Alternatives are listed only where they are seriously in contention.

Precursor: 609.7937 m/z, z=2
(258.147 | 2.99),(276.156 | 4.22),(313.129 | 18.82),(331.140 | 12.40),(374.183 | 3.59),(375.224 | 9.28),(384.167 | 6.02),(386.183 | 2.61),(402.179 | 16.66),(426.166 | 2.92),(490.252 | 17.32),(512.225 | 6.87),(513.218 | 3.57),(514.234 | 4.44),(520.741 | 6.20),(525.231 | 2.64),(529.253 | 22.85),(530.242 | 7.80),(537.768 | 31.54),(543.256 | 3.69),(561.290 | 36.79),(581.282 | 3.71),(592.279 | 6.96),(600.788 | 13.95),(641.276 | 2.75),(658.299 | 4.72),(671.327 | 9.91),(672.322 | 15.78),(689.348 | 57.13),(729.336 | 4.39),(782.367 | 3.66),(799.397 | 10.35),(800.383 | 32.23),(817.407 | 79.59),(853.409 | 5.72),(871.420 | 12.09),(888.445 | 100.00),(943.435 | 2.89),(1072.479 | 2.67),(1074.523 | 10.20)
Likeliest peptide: GSWAQQADVEK (99%)
Precursor mass error: +4.2 ppm
Intensity explained: 92%
Bonds covered: 10 of 10
Neutral mass: 1217.573 Da
Stretches of unproven order: none
Assignments:
- 258.147: y2-H2O
- 276.156: y2
- 313.129: b3-H2O
- 331.140: b3
- 374.183: a4
- 375.224: y3
- 384.167: b4-H2O
- 386.183: int(WAQ)
- 402.179: b4
- 490.252: y4
- 512.225: b5-H2O
- 529.253: y9-NH3^2
- 530.242: b5
- 537.768: y9^2
- 561.290: y5
- 581.282: y10^2
- 600.788: precursor-H2O^2
- 641.276: b6-NH3
- 658.299: b6
- 672.322: y6-NH3
- 689.348: y6
- 729.336: b7
- 799.397: y7-H2O
- 800.383: y7-NH3
- 817.407: y7
- 871.420: y8-NH3
- 888.445: y8
- 943.435: b9
- 1072.479: b10
- 1074.523: y9

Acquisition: Organisms in this study: Pichia kudriavzevii and Pichia kluyveri. Experimental condition: material: cells from culture; treatment: mono-culture. The peptides result from digestion with trypsin. Note that the instrument was timsTOF Pro.